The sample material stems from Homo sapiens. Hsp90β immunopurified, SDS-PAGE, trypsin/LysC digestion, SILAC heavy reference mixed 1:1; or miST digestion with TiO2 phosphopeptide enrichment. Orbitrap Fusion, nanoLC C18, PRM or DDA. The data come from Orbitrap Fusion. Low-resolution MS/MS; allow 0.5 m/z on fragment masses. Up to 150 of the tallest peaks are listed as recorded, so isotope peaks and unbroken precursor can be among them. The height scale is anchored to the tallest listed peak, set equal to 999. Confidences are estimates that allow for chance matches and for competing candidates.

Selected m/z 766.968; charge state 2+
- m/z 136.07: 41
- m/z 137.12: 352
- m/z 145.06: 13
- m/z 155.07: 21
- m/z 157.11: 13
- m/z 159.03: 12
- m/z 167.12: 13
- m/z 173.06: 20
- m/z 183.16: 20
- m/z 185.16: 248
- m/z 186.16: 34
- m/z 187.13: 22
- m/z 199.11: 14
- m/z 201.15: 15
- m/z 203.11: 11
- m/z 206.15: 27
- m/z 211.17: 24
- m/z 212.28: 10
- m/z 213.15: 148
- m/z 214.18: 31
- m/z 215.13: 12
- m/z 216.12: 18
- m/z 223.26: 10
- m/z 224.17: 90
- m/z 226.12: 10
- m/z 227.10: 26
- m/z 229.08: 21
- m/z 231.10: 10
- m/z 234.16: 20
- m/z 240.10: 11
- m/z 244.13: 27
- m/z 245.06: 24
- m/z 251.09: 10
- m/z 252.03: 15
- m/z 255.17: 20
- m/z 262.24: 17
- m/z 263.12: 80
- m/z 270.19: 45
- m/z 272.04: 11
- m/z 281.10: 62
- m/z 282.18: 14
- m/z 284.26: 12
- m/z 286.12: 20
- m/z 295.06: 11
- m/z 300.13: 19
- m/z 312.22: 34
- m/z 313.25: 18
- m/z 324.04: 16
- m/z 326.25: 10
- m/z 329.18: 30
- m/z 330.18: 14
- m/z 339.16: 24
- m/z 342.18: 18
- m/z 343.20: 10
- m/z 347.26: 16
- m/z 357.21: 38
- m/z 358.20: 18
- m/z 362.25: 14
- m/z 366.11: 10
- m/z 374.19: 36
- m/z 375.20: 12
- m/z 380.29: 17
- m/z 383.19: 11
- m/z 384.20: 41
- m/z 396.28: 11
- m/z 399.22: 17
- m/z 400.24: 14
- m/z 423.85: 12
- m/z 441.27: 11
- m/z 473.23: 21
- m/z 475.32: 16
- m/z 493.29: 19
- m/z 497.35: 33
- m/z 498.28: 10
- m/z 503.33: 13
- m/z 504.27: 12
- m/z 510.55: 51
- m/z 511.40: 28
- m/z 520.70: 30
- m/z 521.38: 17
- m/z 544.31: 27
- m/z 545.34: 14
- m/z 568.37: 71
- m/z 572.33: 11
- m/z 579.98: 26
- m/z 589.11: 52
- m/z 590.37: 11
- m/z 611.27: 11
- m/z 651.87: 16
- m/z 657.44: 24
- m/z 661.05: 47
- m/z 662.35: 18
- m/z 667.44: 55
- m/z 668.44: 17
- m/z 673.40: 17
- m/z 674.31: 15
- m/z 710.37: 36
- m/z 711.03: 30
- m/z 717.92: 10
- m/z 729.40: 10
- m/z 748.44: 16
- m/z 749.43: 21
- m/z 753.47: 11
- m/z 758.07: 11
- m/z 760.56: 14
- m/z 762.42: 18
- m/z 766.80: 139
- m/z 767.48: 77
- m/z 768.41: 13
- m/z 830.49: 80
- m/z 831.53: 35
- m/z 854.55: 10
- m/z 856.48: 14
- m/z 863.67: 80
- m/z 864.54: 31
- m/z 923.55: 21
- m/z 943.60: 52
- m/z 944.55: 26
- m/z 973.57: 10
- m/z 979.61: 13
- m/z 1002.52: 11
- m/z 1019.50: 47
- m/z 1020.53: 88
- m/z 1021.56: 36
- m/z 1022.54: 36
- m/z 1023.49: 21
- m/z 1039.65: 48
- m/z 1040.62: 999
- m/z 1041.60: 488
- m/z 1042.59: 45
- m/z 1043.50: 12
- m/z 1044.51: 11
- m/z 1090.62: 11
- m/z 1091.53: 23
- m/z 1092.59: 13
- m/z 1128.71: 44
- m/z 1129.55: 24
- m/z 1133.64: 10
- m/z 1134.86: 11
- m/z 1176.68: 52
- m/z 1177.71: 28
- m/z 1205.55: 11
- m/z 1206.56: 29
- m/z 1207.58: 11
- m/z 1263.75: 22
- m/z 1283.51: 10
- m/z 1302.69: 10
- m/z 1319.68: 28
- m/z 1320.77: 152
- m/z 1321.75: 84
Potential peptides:
1. IVGSK[Label:13C(6)15N(2)]PLYVALAQR[Label:13C(6)15N(4)] | firm, 99%
Formula: C58[13C]12H119N13[15N]6O18 | Theoretical neutral mass: 1531.9205 Da | Explained intensity: 48% | Bond coverage: 10 of 13 | Protein: Polyadenylate-binding protein 4 (PABPC4, Q13310) | Residues: 357-370 | Organism: Homo sapiens | Observed mass: 1531.921 Da
Peak identities: imm(Y) at 136.07 | y1+ or a2+ at 185.16 | b2+ at 213.15 | b3+ at 270.19 | a4+ at 329.18 | b4-H2O+ at 339.16 | b4+ at 357.21 | y3+ at 384.20 | y4+ at 497.35 | y4+ isotope at 498.28 | y5+ at 568.37 | y12++ at 661.05 | y6+ at 667.44 | y6+ isotope at 668.44 | y7+ at 830.49 | y7+ isotope at 831.53 | y8+ at 943.60 | y8+ isotope at 944.55 | y9+ at 1040.62 | y9+ isotope at 1041.60 | y10+ at 1176.68 | y10+ isotope at 1177.71 | y11+ at 1263.75 | y12+ at 1320.77 | y12+ isotope at 1321.75